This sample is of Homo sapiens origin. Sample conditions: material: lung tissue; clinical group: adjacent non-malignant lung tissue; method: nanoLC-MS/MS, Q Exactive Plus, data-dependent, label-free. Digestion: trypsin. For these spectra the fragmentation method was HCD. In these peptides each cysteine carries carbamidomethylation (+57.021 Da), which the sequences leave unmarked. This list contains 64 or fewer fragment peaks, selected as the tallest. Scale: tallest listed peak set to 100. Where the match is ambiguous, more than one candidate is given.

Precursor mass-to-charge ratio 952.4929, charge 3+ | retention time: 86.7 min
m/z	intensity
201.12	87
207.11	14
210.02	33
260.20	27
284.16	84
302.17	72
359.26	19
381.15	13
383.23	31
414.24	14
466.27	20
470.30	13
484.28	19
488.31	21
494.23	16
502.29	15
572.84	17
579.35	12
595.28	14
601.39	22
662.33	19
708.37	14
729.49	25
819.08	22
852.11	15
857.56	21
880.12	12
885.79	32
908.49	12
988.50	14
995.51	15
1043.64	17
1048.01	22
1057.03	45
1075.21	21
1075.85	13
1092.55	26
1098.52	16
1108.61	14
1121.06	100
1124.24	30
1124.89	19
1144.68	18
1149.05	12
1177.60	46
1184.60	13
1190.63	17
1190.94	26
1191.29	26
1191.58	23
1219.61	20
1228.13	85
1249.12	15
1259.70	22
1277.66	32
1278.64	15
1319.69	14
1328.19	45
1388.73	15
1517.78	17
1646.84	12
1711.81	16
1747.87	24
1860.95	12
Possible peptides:
  SITVTLGAHN[Deamidated]ITEEEDTWQKLEVIK: 99%
PTMs: deamidation on N10 | Chemical formula: C126H203N31O44 | Monoisotopic mass: 2854.4600 Da | Mass error: -1.1 ppm | Share of listed intensity explained: 74% | Protein match: Chymase (CMA1, P23946) | Position in protein: 71-95 | Organism: Homo sapiens | Measured neutral mass: 2854.457 Da | Stretches of unproven order: S1-I2, I24-K25
Interpreted peaks:
  201.12 b2
  260.20 y2
  284.16 b3-H2O
  302.17 b3
  359.26 y3
  381.15 GAHN[Deamidated] internal
  383.23 b4-H2O
  470.30 y4-H2O
  484.28 b5-H2O
  488.31 y4
  502.29 b5
  572.84 y9^2
  601.39 y5
  729.49 y6
  852.11 y22^3
  857.56 y7
  885.79 y23^3
  988.50 y16^2
  995.51 b10
  1043.64 y8
  1048.01 y17-H2O^2
  1057.03 y17^2
  1092.55 y18^2
  1108.61 b11
  1121.06 y19^2
  1144.68 y9
  1177.60 y20^2
  1184.60 b21^2
  1219.61 y21-NH3^2
  1228.13 y21^2
  1249.12 b22^2
  1259.70 y10
  1277.66 y22^2
  1319.69 y23-NH3^2
  1328.19 y23^2
  1388.73 y11
  1517.78 y12
  1646.84 y13
  1711.81 b16
  1747.87 y14
  1860.95 y15